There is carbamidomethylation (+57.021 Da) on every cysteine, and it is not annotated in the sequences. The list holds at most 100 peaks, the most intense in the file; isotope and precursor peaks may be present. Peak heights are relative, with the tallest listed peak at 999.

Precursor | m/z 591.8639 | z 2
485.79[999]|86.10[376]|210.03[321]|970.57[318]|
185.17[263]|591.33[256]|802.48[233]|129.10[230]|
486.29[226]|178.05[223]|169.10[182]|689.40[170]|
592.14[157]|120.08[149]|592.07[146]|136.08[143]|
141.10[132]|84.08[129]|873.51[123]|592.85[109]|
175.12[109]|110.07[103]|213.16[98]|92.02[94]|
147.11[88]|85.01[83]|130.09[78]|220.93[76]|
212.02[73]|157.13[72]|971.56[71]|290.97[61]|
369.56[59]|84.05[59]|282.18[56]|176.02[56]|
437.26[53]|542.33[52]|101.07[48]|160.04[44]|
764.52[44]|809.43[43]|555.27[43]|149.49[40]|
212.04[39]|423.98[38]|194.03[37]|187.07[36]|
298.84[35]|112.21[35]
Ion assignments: 84.08 imm. K-NH3, 86.10 imm. L/I, 141.10 internal PA-CO, 169.10 internal PA, 175.12 y1, 185.17 a2, 213.16 b2, 282.18 internal LPA, 437.26 y8++, 485.79 y9++, 486.29 y9++ isotope, 542.33 y10++, 689.40 y6, 802.48 y7, 873.51 y8, 970.57 y9
Match: VLPALGTDKIR, probability 99%
Chemical formula: C53H95N15O15; Precursor mass error: +0.0 ppm; Share of listed intensity explained: 52%; Bond coverage: 6 of 10; Measured neutral mass: 1181.713 Da

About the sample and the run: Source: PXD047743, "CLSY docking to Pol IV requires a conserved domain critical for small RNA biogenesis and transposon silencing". The sample material stems from Arabidopsis thaliana. The digestion used trypsin. Data were collected on Q Exactive.